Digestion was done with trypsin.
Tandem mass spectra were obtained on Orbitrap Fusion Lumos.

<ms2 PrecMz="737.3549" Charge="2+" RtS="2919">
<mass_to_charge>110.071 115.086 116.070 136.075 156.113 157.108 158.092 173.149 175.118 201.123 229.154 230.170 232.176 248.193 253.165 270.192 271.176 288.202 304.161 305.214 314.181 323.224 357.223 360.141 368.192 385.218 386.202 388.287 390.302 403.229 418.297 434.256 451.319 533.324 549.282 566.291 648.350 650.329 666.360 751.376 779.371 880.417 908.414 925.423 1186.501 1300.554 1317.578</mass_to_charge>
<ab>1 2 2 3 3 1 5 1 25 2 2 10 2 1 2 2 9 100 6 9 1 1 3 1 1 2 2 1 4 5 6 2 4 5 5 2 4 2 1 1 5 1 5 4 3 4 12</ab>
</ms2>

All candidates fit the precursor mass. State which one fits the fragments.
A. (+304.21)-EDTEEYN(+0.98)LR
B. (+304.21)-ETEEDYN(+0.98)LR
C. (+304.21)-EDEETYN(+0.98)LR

A, sequence (+304.21)-EDTEEYN(+0.98)LR.

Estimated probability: 0.99
Ions assigned: [(288.202, "y2"), (175.118, "y1"), (305.214, "intact tag"), (271.176, "y2-NH3"), (549.282, "b2"), (158.092, "y1-NH3"), (403.229, "y3"), (908.414, "b5"), (779.371, "b4"), (925.423, "y7"), (136.075, "immonium Y"), (1186.501, "b7"), (566.291, "y4"), (434.256, "b1"), (385.218, "y3-H2O"), (650.329, "b3"), (386.202, "y3-NH3"), (270.192, "y2-H2O"), (157.108, "y1-H2O"), (880.417, "a5"), (360.141, "int(TEE)"), (751.376, "a4")]